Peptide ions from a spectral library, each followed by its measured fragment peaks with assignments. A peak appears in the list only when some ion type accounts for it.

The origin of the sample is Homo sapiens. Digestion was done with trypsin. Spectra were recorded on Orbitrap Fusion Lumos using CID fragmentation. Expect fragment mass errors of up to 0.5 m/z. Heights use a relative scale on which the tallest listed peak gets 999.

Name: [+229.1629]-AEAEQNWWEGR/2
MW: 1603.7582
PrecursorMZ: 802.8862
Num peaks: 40
232.2 113 y2
273.3 133 a1
301.3 200 b1
361.2 70 y3
402.3 168 a2
430.3 595 b2
473.3 74 a3
501.4 265 b3
547.3 216 y4
602.4 137 a4
630.4 712 b4
716.3 62 y5-NH3
730.5 68 a5
733.5 290 y5
758.5 427 b5
794.3 777 parent-H2O++
830.4 107 y6-NH3
844.5 61 a6
847.5 245 y6
855.5 50 b6-NH3
872.5 788 b6
873.5 46 b6 13C
957.5 80 y7-H2O
958.5 141 y7-NH3
975.6 660 y7
1030.6 190 a7
1058.6 847 b7
1086.5 53 y8-H2O
1104.6 341 y8
1175.6 999 y9
1176.7 48 y9 13C
1216.7 85 a8
1227.6 70 b8-NH3
1244.7 439 b8
1286.6 86 y10-H2O
1304.7 567 y10
1356.7 65 b9-NH3
1373.8 857 b9
1430.7 219 b10
1431.7 52 b10 13C
ID confidence: secure, 99%

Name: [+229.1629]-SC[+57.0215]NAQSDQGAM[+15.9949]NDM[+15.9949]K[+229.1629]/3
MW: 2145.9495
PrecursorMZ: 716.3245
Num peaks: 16
376.3 60 y1
459.2 40 b2-H2O
514.3 106 y7++
523.2 61 y2
578.3 42 y8++
589.2 89 b9++
638.4 78 y3
644.3 309 b4-H2O
670.2 160 y10-H2O++
698.3 999 b11++
752.3 51 y4
790.3 67 b5
899.3 63 y5
992.5 76 b7
1027.6 42 y7
1120.6 42 b8
ID confidence: secure, 99%

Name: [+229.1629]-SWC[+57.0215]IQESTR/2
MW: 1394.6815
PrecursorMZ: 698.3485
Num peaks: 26
276.2 38 y2
289.2 51 a1
317.2 180 b1
346.2 53 y3-NH3
363.2 394 y3
475.3 109 a2
485.4 59 b2-H2O
492.3 91 y4
503.3 187 b2
603.3 83 y5-NH3
620.3 139 y5
635.3 80 a3
663.3 376 b3
689.4 721 parent-H2O++
733.4 190 y6
748.4 97 a4
776.4 517 b4
893.5 339 y7
904.5 472 b5
1033.6 999 b6
1079.5 520 y8
1080.3 52 y8 13C
1102.5 64 b7-H2O
1120.6 256 b7
1203.6 113 b8-H2O
1221.6 207 b8
ID confidence: secure, 99%

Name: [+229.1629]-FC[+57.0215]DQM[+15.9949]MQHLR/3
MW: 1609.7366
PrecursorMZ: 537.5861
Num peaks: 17
288.2 200 y2
342.7 117 y5++
416.3 137 y6++
425.3 400 y3
464.3 591 b5++
480.3 438 y7++
528.9 632 y8-H2O++
531.7 999 parent-H2O+++
553.4 416 y4
652.3 914 b3
653.5 181 b3 13C
662.4 347 b8++
684.4 482 y5
718.9 256 b9++
780.4 360 b4
831.4 149 y6
927.4 155 b5
ID confidence: secure, 99%